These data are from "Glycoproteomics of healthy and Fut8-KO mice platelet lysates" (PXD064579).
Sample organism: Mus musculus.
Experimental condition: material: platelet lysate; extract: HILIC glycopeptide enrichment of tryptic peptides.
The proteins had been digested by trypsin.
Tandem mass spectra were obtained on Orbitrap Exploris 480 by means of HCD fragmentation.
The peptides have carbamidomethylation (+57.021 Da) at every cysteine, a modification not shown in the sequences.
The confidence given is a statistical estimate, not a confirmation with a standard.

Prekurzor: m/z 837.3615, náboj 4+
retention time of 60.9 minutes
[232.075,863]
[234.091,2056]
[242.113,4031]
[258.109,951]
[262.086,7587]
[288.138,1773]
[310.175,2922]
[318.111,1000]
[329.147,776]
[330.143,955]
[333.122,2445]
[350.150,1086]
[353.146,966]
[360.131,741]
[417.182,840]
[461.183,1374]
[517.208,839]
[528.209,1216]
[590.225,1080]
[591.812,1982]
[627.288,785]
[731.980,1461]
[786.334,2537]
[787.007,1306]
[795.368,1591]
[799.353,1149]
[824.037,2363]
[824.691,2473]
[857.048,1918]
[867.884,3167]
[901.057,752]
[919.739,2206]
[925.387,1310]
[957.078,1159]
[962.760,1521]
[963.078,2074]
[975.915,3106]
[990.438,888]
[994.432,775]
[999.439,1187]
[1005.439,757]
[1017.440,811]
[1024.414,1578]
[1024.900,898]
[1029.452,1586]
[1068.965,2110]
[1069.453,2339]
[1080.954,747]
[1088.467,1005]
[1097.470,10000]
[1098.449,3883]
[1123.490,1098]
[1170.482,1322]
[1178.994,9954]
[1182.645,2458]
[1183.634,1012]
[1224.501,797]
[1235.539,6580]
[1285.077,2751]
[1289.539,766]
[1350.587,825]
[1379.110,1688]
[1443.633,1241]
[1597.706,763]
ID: TCAQEGMVLYGWTDHSACRPACPAGMEYK (0.99)
Mods: only the fixed ones
Chemical formula: C141H212N40O45S5
Calculated monoisotopic mass: 3345.4134 Da
Error: +1.0 ppm
Explained intensity: 70%
Cleavages seen: 18 of 28
Measured neutral mass: 3345.417 Da
Residues the ladder does not order: T1-C2, S16-R19, P20-C22, P23-A24, G25-E27, Y28-K29
Interpreted peaks:
310.18  y2
627.29  y5
795.37  y7
1123.49  y10
1597.71  y14
799.35  y14^2
867.88  y15^2
925.39  y16^2
975.92  y17^2
1068.97  y18^2
1097.47  y19^2
731.98  y19^3
1178.99  y20^2
786.33  y20^3
1235.54  y21^2
824.04  y21^3
1285.08  y22^2
857.05  y22^3
1350.59  y23^2
1379.11  y24^2
919.74  y24^3
1443.63  y25^2
962.76  y25^3
1005.44  y26^3
262.09  b2
333.12  b3
461.18  b4
590.23  b5
990.44  b9
1088.47  y19-H2O^2
1170.48  y20-NH3^2
234.09  a2
232.08  int(CA)
258.11  int(QE)
288.14  int(GMV)
318.11  int(EGM)
329.15  int(AQE)
360.13  int(CAQ)
417.18  int(EGMV)